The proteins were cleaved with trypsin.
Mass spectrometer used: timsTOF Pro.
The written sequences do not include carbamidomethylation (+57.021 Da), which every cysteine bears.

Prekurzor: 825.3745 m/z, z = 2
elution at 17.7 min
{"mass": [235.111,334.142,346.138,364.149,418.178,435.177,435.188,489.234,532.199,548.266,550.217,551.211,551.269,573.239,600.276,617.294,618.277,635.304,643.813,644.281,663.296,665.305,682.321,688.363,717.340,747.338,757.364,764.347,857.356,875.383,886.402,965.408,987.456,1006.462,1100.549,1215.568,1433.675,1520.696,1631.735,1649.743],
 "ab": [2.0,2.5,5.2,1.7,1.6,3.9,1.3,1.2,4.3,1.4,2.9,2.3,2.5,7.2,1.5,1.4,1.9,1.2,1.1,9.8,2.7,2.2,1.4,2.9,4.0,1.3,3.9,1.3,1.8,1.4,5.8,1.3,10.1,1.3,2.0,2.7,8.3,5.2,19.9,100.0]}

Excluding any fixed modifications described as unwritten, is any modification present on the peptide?
No modifications to list.

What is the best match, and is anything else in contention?
ESFADLTELAHECK
Probability correct: 99%

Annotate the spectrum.
internal-FAD (334.142); b3-H2O (346.138); b3 (364.149); y3-H2O (418.178); b4 (435.188); b5-H2O (532.199); b5 (550.217); y4 (573.239); y11-NH3²⁺ (635.304); y11²⁺ (643.813); y5 (644.281); b6 (663.296); y12²⁺ (717.340); y6 (757.364); b7 (764.347); b8-H2O (875.383); y7 (886.402); y8 (987.456); b9 (1006.462); y9 (1100.549); y10 (1215.568); y12 (1433.675); y13 (1520.696); p (1649.743)

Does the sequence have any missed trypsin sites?
Zero missed sites.

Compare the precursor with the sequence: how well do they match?
The calculated m/z comes out at 825.3774, for an error of -3.5 ppm.

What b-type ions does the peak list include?
b3, b4, b5, b6, b7 and b9.